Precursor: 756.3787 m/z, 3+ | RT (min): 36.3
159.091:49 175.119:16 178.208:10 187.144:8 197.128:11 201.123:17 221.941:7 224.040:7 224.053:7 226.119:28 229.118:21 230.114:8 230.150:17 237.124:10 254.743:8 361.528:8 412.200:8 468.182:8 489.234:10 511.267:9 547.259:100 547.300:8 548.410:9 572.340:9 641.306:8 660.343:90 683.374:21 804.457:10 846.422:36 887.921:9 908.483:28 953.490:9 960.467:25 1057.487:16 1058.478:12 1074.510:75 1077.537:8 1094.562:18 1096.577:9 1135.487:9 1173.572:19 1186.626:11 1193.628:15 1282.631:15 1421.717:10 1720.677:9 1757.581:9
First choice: LDTKPQPQWVNNWLGNSNR, very high, 99%
PTMs: none; Monoisotopic mass: 2266.1243 Da; Mass error: -4.4 ppm; Explained intensity: 72%; Backbone bonds with an ion: 11 of 18; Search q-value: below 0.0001; Protein: Candidate alpha-glycosidase Glycoside hydrolase family 13 (Fjoh_1408, A5FK34); Position in protein: 747-765; Order taken from the database: T3-Q6, P7-Q8, G15-N18
Annotated peaks: {"W immonium": 159.091, "y1": 175.119, "a2": 201.123, "internal PQ": 226.119, "b2": 229.118, "internal TK": 230.150, "internal PQW": 412.200, "internal PQWV": 511.267, "y5": 547.259, "y6": 660.343, "b6": 683.374, "y7": 846.422, "b8": 908.483, "y8": 960.467, "y9-NH3": 1057.487, "y9": 1074.510, "y18²⁺": 1077.537, "b9": 1094.562, "y10": 1173.572, "b10": 1193.628, "b12": 1421.717}

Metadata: Source organism: Flavobacterium johnsoniae UW101. Cells fractionated into membrane, soluble and culture fluid; SDS-PAGE, 12 gel bands excised, in-gel trypsin digestion; label-free LC-MS/MS on Orbitrap Fusion Lumos. Proteolysis was carried out with trypsin. Acquisition instrument: Orbitrap Fusion Lumos.